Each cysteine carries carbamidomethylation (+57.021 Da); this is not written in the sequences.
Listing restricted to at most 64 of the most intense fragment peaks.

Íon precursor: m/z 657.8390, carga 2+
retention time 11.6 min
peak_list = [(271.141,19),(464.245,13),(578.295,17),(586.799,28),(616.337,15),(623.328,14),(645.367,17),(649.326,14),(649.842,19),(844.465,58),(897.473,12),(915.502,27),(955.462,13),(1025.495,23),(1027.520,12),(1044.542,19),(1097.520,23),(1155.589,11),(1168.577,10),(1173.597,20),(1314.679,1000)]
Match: AAQEAAQREAAAK
Assignment confidence: 99%
PTMs: none; Elemental formula: C53H91N19O20; Monoisotopic mass: 1313.6688 Da; Intensity explained: 92%; Protein: Translation initiation factor IF-2 (infB, Q9AC25); Residues: 126-138; Taxon: Caulobacter vibrioides
Peak assignments: b3+ at 271.141 | y11-NH3++ at 578.295 | y11++ at 586.799 | y6+ at 645.367 | prec-NH3++ at 649.326 | y8+ at 844.465 | y9+ at 915.502 | b9+ at 955.462 | y10-NH3+ at 1027.520 | y10+ at 1044.542 | b11+ at 1097.520 | y11-NH3+ at 1155.589 | b12+ at 1168.577 | prec+ at 1314.679

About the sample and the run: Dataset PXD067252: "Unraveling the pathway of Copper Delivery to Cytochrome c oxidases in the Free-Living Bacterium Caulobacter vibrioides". Sample origin: Caulobacter vibrioides NA1000. The study examines how Caulobacter vibrioides delivers copper to its aa3-type and cbb3-type cytochrome c oxidases, including the roles of the FixI ATPase, the PccA chaperone, CtaG and the outer membrane receptor TccA. Label-free proteomics compared whole-cell proteomes of wild type and Cu-trafficking or oxidase mutants, and of cells grown aerobically or microaerobically in PYE medium. Conditions of this sample: strain: NA1000; material: whole cells. Proteins were subjected to digestion with trypsin. Run on timsTOF Pro.